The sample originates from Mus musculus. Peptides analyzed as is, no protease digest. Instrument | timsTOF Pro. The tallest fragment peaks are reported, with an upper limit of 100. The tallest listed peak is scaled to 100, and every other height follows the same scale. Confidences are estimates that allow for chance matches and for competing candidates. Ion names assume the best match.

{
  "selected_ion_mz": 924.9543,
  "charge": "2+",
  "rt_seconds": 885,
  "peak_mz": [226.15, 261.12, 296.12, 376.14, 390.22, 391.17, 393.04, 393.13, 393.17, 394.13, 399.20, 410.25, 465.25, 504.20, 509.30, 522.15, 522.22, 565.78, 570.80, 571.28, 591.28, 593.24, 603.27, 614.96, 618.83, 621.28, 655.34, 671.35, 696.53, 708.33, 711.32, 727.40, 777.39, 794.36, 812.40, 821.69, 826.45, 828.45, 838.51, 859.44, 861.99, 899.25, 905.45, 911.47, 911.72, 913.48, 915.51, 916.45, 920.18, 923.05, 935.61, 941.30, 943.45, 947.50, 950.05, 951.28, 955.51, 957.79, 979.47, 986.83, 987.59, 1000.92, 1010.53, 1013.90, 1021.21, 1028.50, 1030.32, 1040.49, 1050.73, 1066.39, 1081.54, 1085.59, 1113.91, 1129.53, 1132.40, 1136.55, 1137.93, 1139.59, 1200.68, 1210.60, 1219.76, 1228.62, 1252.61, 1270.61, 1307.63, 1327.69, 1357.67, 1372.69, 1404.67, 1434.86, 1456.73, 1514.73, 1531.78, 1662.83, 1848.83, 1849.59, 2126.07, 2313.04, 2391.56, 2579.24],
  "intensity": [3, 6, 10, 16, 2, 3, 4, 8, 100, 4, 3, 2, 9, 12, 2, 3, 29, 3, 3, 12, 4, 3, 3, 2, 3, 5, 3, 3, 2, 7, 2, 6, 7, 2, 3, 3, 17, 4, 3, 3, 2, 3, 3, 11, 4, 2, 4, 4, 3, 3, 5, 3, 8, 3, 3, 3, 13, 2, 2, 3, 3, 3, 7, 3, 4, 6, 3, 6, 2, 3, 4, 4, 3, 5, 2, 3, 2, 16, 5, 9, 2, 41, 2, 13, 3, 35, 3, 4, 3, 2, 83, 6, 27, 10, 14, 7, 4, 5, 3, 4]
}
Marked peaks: y2 +YN at 296.12; y3 +P at 393.17; y4 +E at 522.22; b8 at 826.45; b9 +S at 913.48; b10 +D at 1028.50; b12 +TV at 1228.62; b13 +V at 1327.69; b14 +E at 1456.73; b15^2 +P at 777.39; y3-17 at 376.14; y4-18 at 504.20; y5-18 at 603.27; y14-17 at 1514.73; b12-18 at 1210.60; b13-18^2 at 655.34; PK internal at 226.15; PY internal at 261.12
Call: SVMPSPKVSDTVVEPYN (99%)
Modifications: none; Elemental formula: C81H129N19O28S; Calculated monoisotopic mass: 1847.8975 Da; Cleavages seen: 7 of 16; Neutral mass: 1847.894 Da; Order taken from the database: S1-V8, T11-V12, Y16-N17